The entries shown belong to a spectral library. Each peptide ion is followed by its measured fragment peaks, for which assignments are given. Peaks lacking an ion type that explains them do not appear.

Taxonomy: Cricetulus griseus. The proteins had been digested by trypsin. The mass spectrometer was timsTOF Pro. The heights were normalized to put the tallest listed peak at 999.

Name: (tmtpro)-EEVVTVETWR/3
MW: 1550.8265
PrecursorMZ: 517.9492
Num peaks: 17
159.093 999 imm(W)
175.120 260 y1
344.174 28 y2-NH3
406.264 84 a1
434.260 264 b1
445.219 80 y3-NH3
462.241 90 y3
535.305 422 a2
563.296 505 b2
591.288 171 y4
662.371 337 b3
672.338 39 y5-H2O
690.368 223 y5
761.430 103 b4
791.412 516 y6
872.458 37 y7-H2O
972.522 51 y8-NH3
Confidence: high